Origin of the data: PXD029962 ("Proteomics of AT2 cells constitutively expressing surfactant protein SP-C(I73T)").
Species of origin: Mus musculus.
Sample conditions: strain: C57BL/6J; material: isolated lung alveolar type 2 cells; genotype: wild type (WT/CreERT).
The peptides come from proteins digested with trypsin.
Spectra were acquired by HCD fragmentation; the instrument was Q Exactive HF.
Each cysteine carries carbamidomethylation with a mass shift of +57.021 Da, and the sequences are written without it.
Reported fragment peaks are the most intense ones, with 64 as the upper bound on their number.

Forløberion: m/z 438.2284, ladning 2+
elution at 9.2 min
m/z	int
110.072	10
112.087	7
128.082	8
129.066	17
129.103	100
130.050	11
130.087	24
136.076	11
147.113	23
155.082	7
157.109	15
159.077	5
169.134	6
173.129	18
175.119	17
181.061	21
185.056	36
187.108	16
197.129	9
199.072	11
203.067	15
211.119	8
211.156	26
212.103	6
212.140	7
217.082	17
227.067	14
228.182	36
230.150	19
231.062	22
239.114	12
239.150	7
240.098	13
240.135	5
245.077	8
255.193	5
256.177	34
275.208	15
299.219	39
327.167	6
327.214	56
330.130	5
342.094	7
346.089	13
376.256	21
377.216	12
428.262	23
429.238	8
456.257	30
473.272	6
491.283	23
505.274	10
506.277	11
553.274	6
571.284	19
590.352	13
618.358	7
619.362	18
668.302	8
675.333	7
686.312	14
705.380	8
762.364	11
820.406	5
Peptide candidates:
#1 LSAEEQAK, moderate
Fragment assignments: y1 (147.113), y6 (675.333), y7 (762.364), y1-18 (129.103), y1-17 (130.087), a2 (173.129)